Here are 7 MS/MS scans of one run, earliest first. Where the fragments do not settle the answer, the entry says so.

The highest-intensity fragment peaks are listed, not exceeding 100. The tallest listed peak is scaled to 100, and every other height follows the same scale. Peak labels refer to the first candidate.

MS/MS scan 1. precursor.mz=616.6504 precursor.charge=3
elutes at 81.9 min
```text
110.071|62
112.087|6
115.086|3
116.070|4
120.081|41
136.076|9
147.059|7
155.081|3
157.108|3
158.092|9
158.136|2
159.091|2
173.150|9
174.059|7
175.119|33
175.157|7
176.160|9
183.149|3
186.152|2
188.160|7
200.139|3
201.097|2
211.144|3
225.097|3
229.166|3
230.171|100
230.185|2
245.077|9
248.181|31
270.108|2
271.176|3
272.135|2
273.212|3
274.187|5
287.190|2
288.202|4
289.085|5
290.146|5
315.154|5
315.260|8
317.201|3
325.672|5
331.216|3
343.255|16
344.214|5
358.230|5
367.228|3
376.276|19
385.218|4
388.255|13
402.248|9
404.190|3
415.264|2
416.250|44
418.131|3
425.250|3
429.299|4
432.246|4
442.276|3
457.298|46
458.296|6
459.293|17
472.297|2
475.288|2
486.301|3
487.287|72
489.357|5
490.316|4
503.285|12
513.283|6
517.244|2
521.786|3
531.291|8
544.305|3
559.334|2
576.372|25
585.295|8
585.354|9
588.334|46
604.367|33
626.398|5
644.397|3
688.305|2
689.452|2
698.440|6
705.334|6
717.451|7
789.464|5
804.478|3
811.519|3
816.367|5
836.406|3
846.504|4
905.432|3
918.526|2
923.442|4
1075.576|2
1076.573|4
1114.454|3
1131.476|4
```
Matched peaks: 175.119 is y1 +R, 288.202 is y2 +I, 402.248 is y3 +N, 531.291 is y4 +E, 705.334 is y5 +C[+71.0371], 1131.476 is y9, 343.255 is b1 +[+229.1629]-I, 457.298 is b2 +N, 604.367 is b3 +F, 717.451 is b4 +L, 804.478 is b5 +S, 918.526 is b6 +N, 157.108 is y1-H2O, 158.092 is y1-NH3, 271.176 is y2-NH3, 385.218 is y3-NH3, 513.283 is y4-H2O, 688.305 is y5-NH3, 816.367 is y6-NH3, 1114.454 is y9-NH3, 315.260 is a1, 429.299 is a2, 576.372 is a3, 689.452 is a4, 112.087 is R-NH3 immonium, 120.081 is F immonium, 230.171 is cleaved tag
Proposed sequence: [+229.1629]-INFLSNN[-17.0265]QC[+71.0371]ENIR
Certainty: very weak, 20%
Close rivals: [+229.1629]-INFLSNNQ[-17.0265]C[+71.0371]ENIR, very weak, 20%

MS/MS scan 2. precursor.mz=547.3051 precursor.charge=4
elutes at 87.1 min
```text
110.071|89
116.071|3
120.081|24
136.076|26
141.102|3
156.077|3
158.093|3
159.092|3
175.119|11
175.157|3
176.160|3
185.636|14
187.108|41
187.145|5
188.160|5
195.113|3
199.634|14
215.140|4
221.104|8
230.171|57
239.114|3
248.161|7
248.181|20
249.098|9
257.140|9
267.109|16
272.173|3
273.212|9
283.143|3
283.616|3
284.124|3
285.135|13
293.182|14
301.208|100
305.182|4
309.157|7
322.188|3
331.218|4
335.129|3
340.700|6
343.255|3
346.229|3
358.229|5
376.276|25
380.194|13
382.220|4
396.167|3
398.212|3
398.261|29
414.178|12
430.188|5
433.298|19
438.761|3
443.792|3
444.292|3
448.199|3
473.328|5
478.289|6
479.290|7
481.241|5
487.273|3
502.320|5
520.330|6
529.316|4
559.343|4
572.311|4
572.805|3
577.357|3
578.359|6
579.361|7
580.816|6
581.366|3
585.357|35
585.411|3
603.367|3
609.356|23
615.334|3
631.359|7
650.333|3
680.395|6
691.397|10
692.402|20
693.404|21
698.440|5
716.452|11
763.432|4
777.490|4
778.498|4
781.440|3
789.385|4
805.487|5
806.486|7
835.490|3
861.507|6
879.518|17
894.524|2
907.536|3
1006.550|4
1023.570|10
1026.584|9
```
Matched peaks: 376.276 is y1 +K(+229.16), 433.298 is y2 +G, 520.330 is y3 +S, 603.367 is y4 +T(-18.01), 716.452 is y5 +L, 879.518 is y6 +Y, 1026.584 is y7 +F, 301.208 is b1 +(+229.16)-A, 398.261 is b2 +P, 609.356 is b4 +PN, 680.395 is b5 +A, 781.440 is b6 +T, 894.524 is b7 +L, 1023.570 is b8 +E, 580.816 is b9++ +H, 502.320 is y3-H2O, 585.357 is y4-H2O, 293.182 is y4-H2O++, 698.440 is y5-H2O, 861.507 is y6-H2O, 763.432 is b6-H2O, 1006.550 is b8-NH3, 273.212 is a1, 581.366 is a4, 187.145 is internal-TL-CO, 195.113 is internal-PP, 215.140 is internal-TL, 239.114 is internal-EH-CO, 249.098 is internal-EH-H2O, 257.140 is internal-HF-CO, 267.109 is internal-EH, 285.135 is internal-HF, 309.157 is internal-PPN, 380.194 is internal-LEH, 396.167 is internal-EHF-H2O, 414.178 is internal-EHF, 448.199 is internal-HFY, 481.241 is internal-TLEH, 110.071 is H immonium, 120.081 is F immonium, 136.076 is Y immonium, 230.171 is cleaved tag
Proposed sequence: (+229.16)-APPNATLEHFYLT(-18.01)SGK(+229.16)
Certainty: moderate, 80%
Close rivals: (+229.16)-APPNATLEHFYLTS(-18.01)GK(+229.16), very weak, 10%

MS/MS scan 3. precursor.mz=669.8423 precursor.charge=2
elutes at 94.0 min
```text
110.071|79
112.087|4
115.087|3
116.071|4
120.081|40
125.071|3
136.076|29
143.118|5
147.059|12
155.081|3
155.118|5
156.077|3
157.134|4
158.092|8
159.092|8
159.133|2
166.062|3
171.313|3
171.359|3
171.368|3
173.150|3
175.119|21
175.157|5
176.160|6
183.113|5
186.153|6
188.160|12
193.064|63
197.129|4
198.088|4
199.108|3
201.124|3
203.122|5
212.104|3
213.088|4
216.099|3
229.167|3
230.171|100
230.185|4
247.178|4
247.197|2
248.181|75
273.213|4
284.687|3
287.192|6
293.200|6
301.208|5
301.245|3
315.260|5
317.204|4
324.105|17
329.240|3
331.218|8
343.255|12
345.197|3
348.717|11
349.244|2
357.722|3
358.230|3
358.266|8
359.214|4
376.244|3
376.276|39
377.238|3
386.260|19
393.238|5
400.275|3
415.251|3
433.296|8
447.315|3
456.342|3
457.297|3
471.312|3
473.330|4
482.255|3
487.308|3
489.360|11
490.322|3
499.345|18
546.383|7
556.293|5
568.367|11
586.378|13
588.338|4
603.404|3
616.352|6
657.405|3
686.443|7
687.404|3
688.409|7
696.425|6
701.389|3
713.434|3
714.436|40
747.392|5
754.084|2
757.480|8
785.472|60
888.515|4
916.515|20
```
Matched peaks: 193.064 is y1 +C[+71.0371], 324.105 is y2 +M, 287.192 is b1 +[+229.1629]-G, 386.260 is b2 +V, 499.345 is b3 +L, 586.378 is b4 +S, 714.436 is b5 +Q, 785.472 is b6 +A, 916.515 is b7 +M, 568.367 is b4-H2O, 696.425 is b5-H2O, 358.266 is a2, 686.443 is a5, 757.480 is a6, 888.515 is a7, 230.171 is cleaved tag
Proposed sequence: [+229.1629]-GVLSQAMVMC[+71.0371]
Certainty: strong, 90%

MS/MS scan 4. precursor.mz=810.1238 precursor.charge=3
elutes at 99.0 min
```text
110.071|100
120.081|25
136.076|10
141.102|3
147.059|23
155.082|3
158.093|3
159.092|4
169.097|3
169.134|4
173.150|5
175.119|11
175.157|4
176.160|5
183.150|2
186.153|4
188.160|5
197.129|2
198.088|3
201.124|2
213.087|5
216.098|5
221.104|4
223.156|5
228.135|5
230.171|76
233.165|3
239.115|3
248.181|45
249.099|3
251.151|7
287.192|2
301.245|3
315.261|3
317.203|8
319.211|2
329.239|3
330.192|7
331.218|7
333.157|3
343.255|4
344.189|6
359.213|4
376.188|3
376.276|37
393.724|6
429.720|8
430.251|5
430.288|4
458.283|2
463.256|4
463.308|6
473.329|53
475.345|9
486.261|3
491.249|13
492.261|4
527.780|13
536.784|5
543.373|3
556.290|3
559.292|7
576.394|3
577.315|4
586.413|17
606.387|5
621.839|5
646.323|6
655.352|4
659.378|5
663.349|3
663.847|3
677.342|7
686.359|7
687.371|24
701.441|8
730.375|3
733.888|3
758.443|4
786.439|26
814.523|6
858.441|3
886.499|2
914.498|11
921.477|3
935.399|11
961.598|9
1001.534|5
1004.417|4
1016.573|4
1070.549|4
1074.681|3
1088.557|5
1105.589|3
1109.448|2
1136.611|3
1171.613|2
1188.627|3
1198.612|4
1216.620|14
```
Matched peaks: 376.276 is y1 +K[+229.1629], 473.329 is y2 +P, 586.413 is y3 +L, 701.441 is y4 +D, 814.523 is y5 +L, 961.598 is y6 +F, 1074.681 is y7 +L, 317.203 is b1 +[+229.1629]-S, 491.249 is b2 +C[+71.0371], 687.371 is b4 +PV, 786.439 is b5 +V, 914.498 is b6 +Q, 1001.534 is b7 +S, 1088.557 is b8 +S, 1216.620 is b9 +Q, 677.342 is b10++ +H, 733.888 is b11++ +L, 921.477 is b14++ +FLD, 1070.549 is b8-H2O, 1198.612 is b9-H2O, 463.256 is a2, 659.378 is a4, 758.443 is a5, 886.499 is a6, 1188.627 is a9, 169.134 is internal-PV-CO, 197.129 is internal-PV, 198.088 is internal-QS-H2O, 216.098 is internal-QS, 223.156 is internal-HL-CO, 228.135 is internal-VQ, 251.151 is internal-HL, 376.188 is internal-FLD, 110.071 is H immonium, 120.081 is F immonium, 230.171 is cleaved tag
Proposed sequence: [+229.1629]-SC[+71.0371]PVVQSSQHLFLDLPK[+229.1629] selected as M+1
Certainty: strong, 90%

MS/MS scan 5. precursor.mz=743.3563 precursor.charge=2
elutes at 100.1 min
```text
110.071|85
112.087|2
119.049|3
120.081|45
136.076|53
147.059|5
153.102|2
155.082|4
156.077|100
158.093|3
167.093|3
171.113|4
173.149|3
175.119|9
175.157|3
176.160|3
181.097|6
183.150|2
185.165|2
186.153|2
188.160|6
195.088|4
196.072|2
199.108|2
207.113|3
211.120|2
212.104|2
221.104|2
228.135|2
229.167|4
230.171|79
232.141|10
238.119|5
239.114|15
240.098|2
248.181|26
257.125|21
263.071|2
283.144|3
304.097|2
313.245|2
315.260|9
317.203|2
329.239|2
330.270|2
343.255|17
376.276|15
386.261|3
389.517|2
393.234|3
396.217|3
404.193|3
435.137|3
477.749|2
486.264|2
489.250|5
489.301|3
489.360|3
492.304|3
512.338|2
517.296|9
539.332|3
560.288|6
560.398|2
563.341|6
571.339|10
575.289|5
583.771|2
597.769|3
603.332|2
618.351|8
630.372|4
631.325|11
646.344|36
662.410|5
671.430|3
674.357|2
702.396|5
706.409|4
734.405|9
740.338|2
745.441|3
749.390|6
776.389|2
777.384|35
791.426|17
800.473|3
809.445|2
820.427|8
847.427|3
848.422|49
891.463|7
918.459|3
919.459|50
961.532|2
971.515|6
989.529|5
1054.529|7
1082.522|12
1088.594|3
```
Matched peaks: 156.077 is y1 +H, 257.125 is y2 +T, 404.193 is y3 +F, 343.255 is b1 +[+229.1629]-I, 517.296 is b2 +C[+71.0371], 646.344 is b3 +E, 777.384 is b4 +M, 848.422 is b5 +A, 919.459 is b6 +A, 1082.522 is b7 +Y, 239.114 is y2-H2O, 315.260 is a1, 618.351 is a3, 749.390 is a4, 820.427 is a5, 891.463 is a6, 1054.529 is a7, 304.097 is internal-C[+71.0371]E, 435.137 is internal-C[+71.0371]EM, 110.071 is H immonium, 120.081 is F immonium, 136.076 is Y immonium, 230.171 is cleaved tag
Proposed sequence: [+229.1629]-IC[+71.0371]EMAAYFTH
Certainty: strong, 90%

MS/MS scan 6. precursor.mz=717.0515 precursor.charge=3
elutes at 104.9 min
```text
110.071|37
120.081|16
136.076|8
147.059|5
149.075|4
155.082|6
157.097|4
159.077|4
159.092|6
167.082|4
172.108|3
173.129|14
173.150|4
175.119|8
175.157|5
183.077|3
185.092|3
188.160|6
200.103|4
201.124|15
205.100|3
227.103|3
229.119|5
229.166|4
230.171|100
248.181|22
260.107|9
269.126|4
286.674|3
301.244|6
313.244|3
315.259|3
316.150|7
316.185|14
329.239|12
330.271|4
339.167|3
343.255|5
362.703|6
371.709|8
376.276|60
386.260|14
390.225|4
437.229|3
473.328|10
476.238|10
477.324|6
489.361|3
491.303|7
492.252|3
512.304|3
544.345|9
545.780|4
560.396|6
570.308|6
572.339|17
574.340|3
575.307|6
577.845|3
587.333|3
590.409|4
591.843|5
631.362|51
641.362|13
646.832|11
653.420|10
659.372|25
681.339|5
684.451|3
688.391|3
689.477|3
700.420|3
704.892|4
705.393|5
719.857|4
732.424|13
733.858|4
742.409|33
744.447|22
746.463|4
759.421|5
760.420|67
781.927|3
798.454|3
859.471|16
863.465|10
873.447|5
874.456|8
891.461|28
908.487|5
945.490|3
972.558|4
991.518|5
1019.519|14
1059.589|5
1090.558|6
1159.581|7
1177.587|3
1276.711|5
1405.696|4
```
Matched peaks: 376.276 is y1 +K(+229.16), 491.303 is y2 +D, 574.340 is y3 +T(-18.01), 631.362 is y4 +G, 316.185 is y4++, 744.447 is y5 +L, 859.471 is y6 +D, 972.558 is y7 +L, 1059.589 is y8 +S, 329.239 is b1 +(+229.16)-V, 386.260 is b2 +G, 572.339 is b3 +W, 659.372 is b4 +S, 760.420 is b5 +T, 891.461 is b6 +M, 1019.519 is b7 +Q, 1090.558 is b8 +A, 1177.587 is b9 +S, 1405.696 is b11 +LD, 641.362 is b4-H2O, 742.409 is b5-H2O, 873.447 is b6-H2O, 1159.581 is b9-H2O, 301.244 is a1, 544.345 is a3, 732.424 is a5, 863.465 is a6, 991.518 is a7, 159.077 is internal-AS, 172.108 is internal-QA-CO, 173.129 is internal-SL-CO, 200.103 is internal-QA, 201.124 is internal-SL, 229.119 is internal-LD, 260.107 is internal-MQ, 316.150 is internal-SLD, 159.092 is W immonium, 230.171 is cleaved tag
Proposed sequence: (+229.16)-VGWSTMQASLDLGT(-18.01)DK(+229.16)
Certainty: strong, 90%

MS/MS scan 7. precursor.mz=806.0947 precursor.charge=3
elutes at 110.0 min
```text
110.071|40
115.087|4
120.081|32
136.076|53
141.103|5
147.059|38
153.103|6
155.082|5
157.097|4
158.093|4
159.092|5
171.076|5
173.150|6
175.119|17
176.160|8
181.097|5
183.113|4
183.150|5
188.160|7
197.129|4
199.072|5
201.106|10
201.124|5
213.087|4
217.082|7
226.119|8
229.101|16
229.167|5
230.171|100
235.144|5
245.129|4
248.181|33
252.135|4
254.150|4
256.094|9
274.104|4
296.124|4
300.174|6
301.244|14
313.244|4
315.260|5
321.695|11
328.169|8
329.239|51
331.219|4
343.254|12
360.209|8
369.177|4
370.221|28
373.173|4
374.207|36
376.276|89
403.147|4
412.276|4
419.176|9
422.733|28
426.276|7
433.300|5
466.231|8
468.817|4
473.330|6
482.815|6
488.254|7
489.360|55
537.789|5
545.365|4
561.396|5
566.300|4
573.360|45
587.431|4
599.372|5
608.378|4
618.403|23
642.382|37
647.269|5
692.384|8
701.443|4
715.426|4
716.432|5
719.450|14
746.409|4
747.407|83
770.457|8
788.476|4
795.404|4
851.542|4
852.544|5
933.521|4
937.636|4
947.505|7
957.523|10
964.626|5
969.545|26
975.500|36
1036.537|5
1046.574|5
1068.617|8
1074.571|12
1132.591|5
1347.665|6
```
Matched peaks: 376.276 is y1 +K[+229.1629], 489.360 is y2 +I, 618.403 is y3 +E, 719.450 is y4 +T, 969.545 is y6 +YS, 1068.617 is y7 +V, 329.239 is b1 +[+229.1629]-V, 573.360 is b3 +PF, 747.407 is b4 +C[+71.0371], 975.500 is b6 +PM, 1074.571 is b7 +V, 1347.665 is b10 +GSE, 701.443 is y4-H2O, 788.476 is y5-H2O, 301.244 is a1, 545.365 is a3, 947.505 is a6, 1046.574 is a7, 157.097 is internal-VG, 199.072 is internal-SE-H2O, 201.106 is internal-PM-CO, 217.082 is internal-SE, 229.101 is internal-PM, 245.129 is internal-PF, 256.094 is internal-GSE-H2O, 274.104 is internal-GSE, 328.169 is internal-PMV, 373.173 is internal-VGSE, 403.147 is internal-C[+71.0371]PM, 419.176 is internal-PFC[+71.0371], 647.269 is internal-PFC[+71.0371]PM, 120.081 is F immonium, 136.076 is Y immonium, 230.171 is cleaved tag
Proposed sequence: [+229.1629]-VPFC[+71.0371]PMVGSEVYSTEIK[+229.1629] selected as M+1
Certainty: strong, 90%

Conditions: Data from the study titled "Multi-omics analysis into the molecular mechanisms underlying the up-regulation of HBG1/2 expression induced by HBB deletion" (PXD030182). This one is from Homo sapiens. The peptides come from proteins digested with trypsin. The peptide ions were fragmented by HCD; the mass spectrometer was LTQ Orbitrap.